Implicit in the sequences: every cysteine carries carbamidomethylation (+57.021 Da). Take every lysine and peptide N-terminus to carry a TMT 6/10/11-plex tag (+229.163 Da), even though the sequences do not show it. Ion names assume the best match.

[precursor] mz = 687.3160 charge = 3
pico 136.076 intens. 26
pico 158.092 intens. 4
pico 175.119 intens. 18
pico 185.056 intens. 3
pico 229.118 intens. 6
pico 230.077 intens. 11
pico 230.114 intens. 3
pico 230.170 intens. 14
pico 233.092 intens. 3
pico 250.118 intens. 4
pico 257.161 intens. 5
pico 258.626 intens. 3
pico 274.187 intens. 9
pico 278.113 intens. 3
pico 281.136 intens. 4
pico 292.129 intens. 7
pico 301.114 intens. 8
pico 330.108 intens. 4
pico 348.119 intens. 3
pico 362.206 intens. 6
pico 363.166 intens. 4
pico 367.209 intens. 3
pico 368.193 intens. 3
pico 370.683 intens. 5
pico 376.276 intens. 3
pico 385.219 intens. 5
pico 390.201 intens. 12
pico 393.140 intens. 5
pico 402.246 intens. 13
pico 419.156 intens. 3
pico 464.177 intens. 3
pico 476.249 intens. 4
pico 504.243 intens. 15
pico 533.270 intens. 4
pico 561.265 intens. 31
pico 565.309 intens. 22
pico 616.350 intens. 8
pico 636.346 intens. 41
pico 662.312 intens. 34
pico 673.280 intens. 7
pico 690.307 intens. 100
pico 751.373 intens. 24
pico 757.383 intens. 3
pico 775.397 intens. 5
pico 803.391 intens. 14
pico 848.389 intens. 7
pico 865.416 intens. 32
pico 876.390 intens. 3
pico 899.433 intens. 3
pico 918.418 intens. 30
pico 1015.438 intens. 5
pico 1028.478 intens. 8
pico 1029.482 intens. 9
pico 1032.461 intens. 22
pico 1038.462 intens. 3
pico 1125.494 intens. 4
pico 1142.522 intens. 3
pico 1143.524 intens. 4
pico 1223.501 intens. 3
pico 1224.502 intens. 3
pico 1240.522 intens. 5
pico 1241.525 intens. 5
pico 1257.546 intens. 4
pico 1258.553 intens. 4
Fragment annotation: y1 +R at 175.119, y2 +V at 274.187, y3 +Q at 402.246, y4 +Y at 565.309, y5 +A at 636.346, y6 +D at 751.373, y7 +N at 865.416, y8 +Y at 1028.478, y9 +N at 1142.522, y10 +D at 1257.546, b1 +C at 390.201, b2 +N at 504.243, b3 +G at 561.265, b4 +E at 690.307, b5 +I at 803.391, b6 +D at 918.418, b7 +N at 1032.461, y1-NH3 at 158.092, y2-NH3 at 257.161, y3-NH3 at 385.219, y7-NH3 at 848.389, y9-NH3 at 1125.494, y10-NH3 at 1240.522, b4-NH3 at 673.280, b7-NH3 at 1015.438, a1 at 362.206, a2 at 476.249, a3 at 533.270, a4 at 662.312, a5 at 775.397, ID internal at 229.118, DN internal at 230.077, NY-CO internal at 250.118, NY internal at 278.113, YQ internal at 292.129, NGE internal at 301.114, AYQ internal at 363.166, DNY internal at 393.140, YNDA internal at 464.177, Y immonium at 136.076, whole tag at 230.170, y8 isotope at 1029.482, y9 isotope at 1143.524, y10-NH3 isotope at 1241.525, y10 isotope at 1258.553
Peptide: CNGEIDNYNDAYQVR (confident, 99%)
Formula: C83[13C]4H131N24[15N]O31S; Bonds covered: 14 of 14; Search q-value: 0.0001; Precursor neutral mass: 2058.926 Da; Order not shown by the fragments: none

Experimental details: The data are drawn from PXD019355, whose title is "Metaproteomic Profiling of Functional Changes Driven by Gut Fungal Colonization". The biological source of the sample is Mus musculus. Gnotobiotic mice were colonized with a bacterial consortium, a fungal consortium, both, or kept germ-free to study how gut fungi change the host proteome. Jejunal tissue was analysed with TMT 6-plex labelling, with several samples mixed in each run. Jejunal tissue lysed by bead-beating, trypsin digested, TMT 6-plex labelled, C18 nanoLC 120 min gradient, Orbitrap Fusion Lumos with MS2 and MS3 (SPS) acquisition. Experimental condition: material: jejunal tissue. The protein sample was treated with trypsin for digestion. The fragmentation method was HCD, and the measurements were made on Orbitrap Fusion Lumos.